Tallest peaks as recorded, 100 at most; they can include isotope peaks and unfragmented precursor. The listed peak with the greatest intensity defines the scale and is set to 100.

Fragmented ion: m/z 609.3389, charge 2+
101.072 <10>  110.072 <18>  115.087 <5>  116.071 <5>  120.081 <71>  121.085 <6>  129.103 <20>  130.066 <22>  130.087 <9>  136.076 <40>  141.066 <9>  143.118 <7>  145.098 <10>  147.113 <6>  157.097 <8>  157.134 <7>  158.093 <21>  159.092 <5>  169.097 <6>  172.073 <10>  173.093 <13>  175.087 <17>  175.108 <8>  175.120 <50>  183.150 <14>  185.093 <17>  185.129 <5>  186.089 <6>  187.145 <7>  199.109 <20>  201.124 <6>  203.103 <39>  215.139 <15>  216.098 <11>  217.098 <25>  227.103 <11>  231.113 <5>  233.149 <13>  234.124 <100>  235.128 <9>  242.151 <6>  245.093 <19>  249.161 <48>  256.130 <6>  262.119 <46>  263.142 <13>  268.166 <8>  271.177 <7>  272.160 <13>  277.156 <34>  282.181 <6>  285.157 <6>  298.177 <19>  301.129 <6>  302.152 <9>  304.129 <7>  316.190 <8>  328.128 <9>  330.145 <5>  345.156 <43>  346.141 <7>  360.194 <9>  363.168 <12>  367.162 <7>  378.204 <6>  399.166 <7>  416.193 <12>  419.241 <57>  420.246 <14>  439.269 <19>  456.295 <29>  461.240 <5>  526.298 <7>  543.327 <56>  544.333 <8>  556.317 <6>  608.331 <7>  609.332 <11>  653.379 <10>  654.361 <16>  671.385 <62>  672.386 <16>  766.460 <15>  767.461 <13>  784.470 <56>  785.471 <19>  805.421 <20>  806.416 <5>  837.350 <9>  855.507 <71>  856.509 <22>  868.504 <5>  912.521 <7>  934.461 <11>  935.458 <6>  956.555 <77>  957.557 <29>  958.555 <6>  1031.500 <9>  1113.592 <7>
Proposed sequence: NFTALQSPALR [firm]
Chemical formula: C54H88N16O16
Monoisotopic mass: 1216.6564 Da
Error: +5.6 ppm
Share of listed intensity explained: 58%
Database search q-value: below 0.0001
From protein: Electron transfer protein 1 (NCU04817, Q7S6L8)
Protein positions: 293-303
Organism: Neurospora crassa
Precursor neutral mass: 1216.663 Da
Ions assigned: immonium Q (101.07); immonium F (120.08); immonium F isotope (121.09); internal TA-28 (145.10); internal SP-28 (157.10); internal AL-28 (157.13); y1-17 (158.09); internal PA (169.10); internal TA (173.09); y1 (175.12); internal SP (185.09); internal AL (185.13); internal QS (216.10); a2 (234.12); a2 isotope (235.13); internal LQ (242.15); b2-17 (245.09); internal SPA (256.13); b2 (262.12); y2-17 (271.18); internal PAL (282.18); b3-18 (345.16); b3-17 (346.14); b3 (363.17); b4-18 (416.19); y4-17 (439.27); y4 (456.30); y5-17 (526.30); y5 (543.33); y5 isotope (544.33); y6-18 (653.38); y6-17 (654.36); y6 (671.39); y6 isotope (672.39); y7-18 (766.46); y7-18 isotope (767.46); y7 (784.47); y7 isotope (785.47); y8 (855.51); y8 isotope (856.51); y9 (956.56); y9 isotope (957.56); y9 2nd isotope (958.56)

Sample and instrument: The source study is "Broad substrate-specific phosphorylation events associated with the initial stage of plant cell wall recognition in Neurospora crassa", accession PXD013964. Source species: Neurospora crassa. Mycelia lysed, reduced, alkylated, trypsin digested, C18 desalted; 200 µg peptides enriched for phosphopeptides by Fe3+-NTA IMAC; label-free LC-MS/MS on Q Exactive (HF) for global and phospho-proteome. Conditions of this sample: strain: FGSC 2489; genotype: wild type; medium: Vogel's salts, pre-grown on 2% sucrose; treatment: cellobiose; dose: 0.5%; time: 2 minute. Proteins were cut into peptides with trypsin.